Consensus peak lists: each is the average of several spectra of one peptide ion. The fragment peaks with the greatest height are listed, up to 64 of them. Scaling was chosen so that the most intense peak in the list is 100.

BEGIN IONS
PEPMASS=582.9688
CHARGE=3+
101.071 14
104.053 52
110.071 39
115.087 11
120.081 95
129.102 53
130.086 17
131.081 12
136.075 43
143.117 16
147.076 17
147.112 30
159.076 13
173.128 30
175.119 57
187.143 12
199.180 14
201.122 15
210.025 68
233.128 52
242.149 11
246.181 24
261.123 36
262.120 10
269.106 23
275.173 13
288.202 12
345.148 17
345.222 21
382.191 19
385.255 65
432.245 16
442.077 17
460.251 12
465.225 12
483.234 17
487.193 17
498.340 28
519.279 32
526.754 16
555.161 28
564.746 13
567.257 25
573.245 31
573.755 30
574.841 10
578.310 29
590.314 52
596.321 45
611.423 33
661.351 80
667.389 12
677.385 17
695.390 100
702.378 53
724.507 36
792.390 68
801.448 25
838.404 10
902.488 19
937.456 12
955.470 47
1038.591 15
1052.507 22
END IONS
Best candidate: MHLTLVPYMAASGEVK (prob. 0.99)
Modifications: none
Molecular formula: C78H127N19O22S2
Calculated monoisotopic mass: 1745.8844 Da
Protein: CTP synthase (pyrG, P0A7E5)
Position in protein: 172-187
Protein's organism: Escherichia coli
Peak assignments:
b6: 695.39
y7: 661.35
y8: 792.39
y1-H2O: 129.10
imm M: 104.05
int. PY-CO: 233.13
y6: 590.31
b5: 596.32
imm Y: 136.08
imm H: 110.07
int. PY: 261.12
y5: 519.28
y1: 147.11
b5-H2O: 578.31
y2: 246.18
b2: 269.11
y10: 1052.51
b3: 382.19
b4: 483.23
b6-H2O: 677.39
y1-NH3: 130.09
y4: 432.25
y10^2: 526.75
int. AS: 159.08
b4-H2O: 465.23
a6: 667.39
int. AS-CO: 131.08

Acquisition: In terms of species, the sample is from Escherichia coli. Fragmentation technique: HCD.